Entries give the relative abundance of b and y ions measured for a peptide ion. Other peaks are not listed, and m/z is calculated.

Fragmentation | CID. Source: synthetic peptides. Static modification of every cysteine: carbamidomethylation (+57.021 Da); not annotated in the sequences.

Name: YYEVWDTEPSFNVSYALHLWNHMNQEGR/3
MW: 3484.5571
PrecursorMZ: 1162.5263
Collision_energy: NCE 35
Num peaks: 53
327.134 1 b(2)
436.196 1 y(7)^2
456.177 4 b(3)
489.242 3 y(4)
555.245 3 b(4)
586.257 1 y(9)^2
603.284 1 y(5)
642.799 2 y(10)^2
711.328 1 y(11)^2
734.325 1 y(6)
741.324 4 b(5)
767.870 2 y(12)^2
803.389 1 y(13)^2
856.351 4 b(6)
871.384 2 y(7)
928.436 3 y(15)^2
957.399 3 b(7)
977.971 6 y(16)^2
985.427 2 y(8)
1034.992 6 y(17)^2
1086.442 10 b(8)
1101.494 1 b(18)^2
1108.526 4 y(18)^2
1152.042 2 y(19)^2
1171.506 2 y(9)
1183.494 1 b(9)
1200.569 100 y(20)^2
1251.076 1 b(20)^2
1265.090 21 y(21)^2
1270.526 1 b(10)
1284.590 4 y(10)
1308.098 2 b(21)^2
1315.614 32 y(22)^2
1373.127 40 y(23)^2
1376.627 1 b(22)^2
1417.595 1 b(11)
1421.649 1 y(11)
1442.147 1 b(23)^2
1466.167 53 y(24)^2
1515.701 11 y(25)^2
1531.638 1 b(12)
1534.733 1 y(12)
1563.198 1 b(25)^2
1580.223 5 y(26)^2
1605.770 1 y(13)
1627.719 1 b(26)^2
1630.706 1 b(13)
1661.754 1 y(27)^2
1717.738 1 b(14)
1768.834 1 y(14)
1855.866 1 y(15)
1880.801 1 b(15)
1954.934 1 y(16)

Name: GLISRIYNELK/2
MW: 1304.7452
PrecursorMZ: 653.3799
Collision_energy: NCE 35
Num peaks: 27
260.197 13 y(2)
284.197 1 b(3)
320.711 1 b(6)^2
371.229 3 b(4)
389.239 3 y(3)
390.219 1 y(6)^2
402.242 1 b(7)^2
459.264 1 b(8)^2
468.269 1 y(7)^2
503.282 8 y(4)
511.785 2 y(8)^2
523.785 4 b(9)^2
527.330 5 b(5)
568.327 6 y(9)^2
580.327 1 b(10)^2
624.869 100 y(10)^2
640.414 6 b(6)
666.346 4 y(5)
779.430 4 y(6)
803.477 11 b(7)
917.520 12 b(8)
935.531 2 y(7)
1022.563 7 y(8)
1046.563 64 b(9)
1135.647 2 y(9)
1159.647 35 b(10)
1248.731 1 y(10)

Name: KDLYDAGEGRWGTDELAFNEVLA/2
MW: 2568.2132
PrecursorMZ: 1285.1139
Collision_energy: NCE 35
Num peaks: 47
357.213 1 b(3)
431.250 1 y(4)
520.277 2 b(4)
545.293 2 y(5)
635.304 16 b(5)
646.307 2 b(11)^2
692.361 3 y(6)
706.341 4 b(6)
725.341 3 b(13)^2
763.362 3 b(7)
763.398 3 y(7)
782.855 4 b(14)^2
839.415 2 y(15)^2
847.376 2 b(15)^2
876.483 3 y(8)
892.405 9 b(8)
903.918 3 b(16)^2
903.936 3 y(16)^2
932.447 2 y(17)^2
939.437 10 b(17)^2
949.426 5 b(9)
967.966 4 y(18)^2
1005.525 6 y(9)
1012.971 21 b(18)^2
1025.479 3 y(19)^2
1069.993 10 b(19)^2
1105.527 13 b(10)
1107.011 11 y(20)^2
1120.552 9 y(10)
1134.514 36 b(20)^2
1163.553 5 y(21)^2
1184.048 100 b(21)^2
1221.600 5 y(11)
1240.590 75 b(22)^2
1291.607 4 b(11)
1348.628 3 b(12)
1449.676 2 b(13)
1464.701 2 y(13)
1564.703 31 b(14)
1620.802 2 y(14)
1677.823 13 y(15)
1693.745 8 b(15)
1806.829 14 b(16)
1806.866 14 y(16)
1863.887 7 y(17)
1877.866 14 b(17)
1934.924 23 y(18)

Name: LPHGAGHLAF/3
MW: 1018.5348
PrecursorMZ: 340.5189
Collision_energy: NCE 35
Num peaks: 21
166.086 40 y(1)
203.116 1 b(4)^2
211.144 6 b(2)
237.123 6 y(2)
244.137 2 y(4)^2
267.145 5 b(6)^2
308.166 4 y(6)^2
335.675 4 b(7)^2
348.203 1 b(3)
350.207 1 y(3)
392.217 23 b(8)^2
405.206 2 y(8)^2
405.224 2 b(4)
427.735 100 b(9)^2
453.733 91 y(9)^2
487.266 1 y(4)
533.283 1 b(6)
544.288 1 y(5)
615.325 1 y(6)
670.342 1 b(7)
672.346 1 y(7)

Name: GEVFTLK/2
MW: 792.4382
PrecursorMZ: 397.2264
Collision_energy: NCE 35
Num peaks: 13
147.113 2 y(1)
187.071 42 b(2)
254.660 1 y(4)^2
260.197 2 y(2)
286.140 14 b(3)
304.194 5 y(5)^2
361.245 7 y(3)
433.208 2 b(4)
508.313 43 y(4)
534.256 1 b(5)
607.381 100 y(5)
647.340 2 b(6)
736.424 1 y(6)